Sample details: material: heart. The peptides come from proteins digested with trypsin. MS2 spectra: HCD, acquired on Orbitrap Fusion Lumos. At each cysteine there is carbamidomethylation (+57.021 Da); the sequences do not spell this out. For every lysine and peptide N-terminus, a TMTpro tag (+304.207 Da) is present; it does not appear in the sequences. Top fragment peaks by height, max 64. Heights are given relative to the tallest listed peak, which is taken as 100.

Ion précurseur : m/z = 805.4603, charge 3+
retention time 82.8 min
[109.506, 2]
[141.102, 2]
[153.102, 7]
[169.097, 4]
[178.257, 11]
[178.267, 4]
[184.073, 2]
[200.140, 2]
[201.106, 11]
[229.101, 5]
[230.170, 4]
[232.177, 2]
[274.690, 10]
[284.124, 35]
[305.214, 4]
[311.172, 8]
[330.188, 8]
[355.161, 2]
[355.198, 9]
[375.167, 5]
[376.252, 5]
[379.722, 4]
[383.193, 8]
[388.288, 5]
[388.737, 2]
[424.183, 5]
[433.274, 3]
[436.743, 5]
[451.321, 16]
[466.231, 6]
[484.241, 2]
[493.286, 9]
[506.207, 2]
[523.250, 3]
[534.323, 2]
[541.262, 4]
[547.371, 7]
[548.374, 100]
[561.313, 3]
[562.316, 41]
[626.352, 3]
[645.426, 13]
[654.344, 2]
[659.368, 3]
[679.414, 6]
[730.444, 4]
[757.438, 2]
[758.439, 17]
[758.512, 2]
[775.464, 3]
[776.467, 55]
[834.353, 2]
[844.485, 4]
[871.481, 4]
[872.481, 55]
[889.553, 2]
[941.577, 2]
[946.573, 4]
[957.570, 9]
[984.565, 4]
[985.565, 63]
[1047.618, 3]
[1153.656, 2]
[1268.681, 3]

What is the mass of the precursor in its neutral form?
Multiplying (m/z − 1.00728) by 3 gives a neutral mass of 2413.359 Da.

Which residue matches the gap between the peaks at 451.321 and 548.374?
Peak-to-peak difference 97.053; matches proline (P), residue mass 97.053.

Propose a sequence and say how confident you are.
1) AGEPVNIPADVTGLPMPK (secure, 99%)

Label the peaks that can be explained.
int PA-CO 141.102 | int PA 169.097 | int PM-CO 201.106 | int PM 229.101 | y2(2+) 274.690 | int GEP 284.124 | whole tag 305.214 | int PVN 311.172 | b1 376.252 | int GEPV 383.193 | y4(2+) 388.737 | b2 433.274 | y1 451.321 | int PADVT 484.241 | a3 534.323 | int PADVTG 541.262 | y2 548.374 | b3 562.316 | b4 659.368 | y3 679.414 | a5 730.444 | b5 758.439 | y4 776.467 | a6 844.485 | b6 872.481 | y5 889.553 | y6 946.573 | a7 957.570 | b7 985.565 | y7 1047.618 | b9 1153.656 | b10 1268.681

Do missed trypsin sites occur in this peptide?
None were missed.